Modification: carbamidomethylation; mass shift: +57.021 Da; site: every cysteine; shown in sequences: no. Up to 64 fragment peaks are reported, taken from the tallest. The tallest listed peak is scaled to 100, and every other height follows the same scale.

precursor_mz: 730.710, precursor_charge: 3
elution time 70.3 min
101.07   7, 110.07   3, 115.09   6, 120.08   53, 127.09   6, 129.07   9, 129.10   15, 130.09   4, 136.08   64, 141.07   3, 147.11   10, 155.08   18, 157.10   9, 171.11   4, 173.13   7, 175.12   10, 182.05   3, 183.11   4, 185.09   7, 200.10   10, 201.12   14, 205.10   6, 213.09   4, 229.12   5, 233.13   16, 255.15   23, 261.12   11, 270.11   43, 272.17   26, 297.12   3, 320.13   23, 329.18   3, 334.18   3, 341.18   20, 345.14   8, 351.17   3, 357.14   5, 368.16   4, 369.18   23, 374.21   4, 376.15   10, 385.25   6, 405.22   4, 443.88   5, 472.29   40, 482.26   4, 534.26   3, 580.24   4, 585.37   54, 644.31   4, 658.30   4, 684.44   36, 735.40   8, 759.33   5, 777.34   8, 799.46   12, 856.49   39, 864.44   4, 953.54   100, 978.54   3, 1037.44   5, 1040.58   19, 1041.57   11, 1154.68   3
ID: FGDLTQDPYLSPGDVISIPR
Reliability: 0.99
Alternative assignments: nothing close
Calculated monoisotopic mass: 2189.1004 Da
Matched intensity: 83%
Backbone bonds with an ion: 14 of 19
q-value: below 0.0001
From protein: Soluble ligand binding domain-containing protein (HMPREF9195_00262, A0AA87NN48)
Location: 179-198
Stretches of unproven order: F1-G2, L4-T5, Q6-D7, P8-L10
Matched peaks: 175.12 y1, 272.17 y2, 385.25 y3, 472.29 y4, 585.37 y5, 684.44 y6, 799.46 y7, 856.49 y8, 953.54 y9, 1040.58 y10, 205.10 b2, 320.13 b3, 534.26 b5, 777.34 b7, 255.15 y2-NH3, 644.31 b6-H2O, 759.33 b7-H2O, 127.09 int(PG-CO), 155.08 int(PG), 157.10 int(SP-CO), 173.13 int(LS-CO), 183.11 int(LS-H2O), 185.09 int(SP), 201.12 int(LS), 213.09 int(DP), 229.12 int(DL), 233.13 int(PY-CO), 261.12 int(PY), 270.11 int(PGD), 345.14 int(TQD), 357.14 int(SPGD), 369.18 int(PGDV), 374.21 int(PYL), 376.15 int(DPY), 482.26 int(PGDVI), 101.07 immonium Q, 120.08 immonium F, 136.08 immonium Y

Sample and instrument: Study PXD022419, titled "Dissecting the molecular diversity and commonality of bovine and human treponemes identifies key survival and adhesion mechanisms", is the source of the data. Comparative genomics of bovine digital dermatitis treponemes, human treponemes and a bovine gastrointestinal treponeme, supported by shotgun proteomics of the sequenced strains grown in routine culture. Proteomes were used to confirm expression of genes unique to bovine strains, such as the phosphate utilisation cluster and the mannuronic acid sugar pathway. Enzymatic digestion was performed using trypsin. Instrument of acquisition: Q Exactive.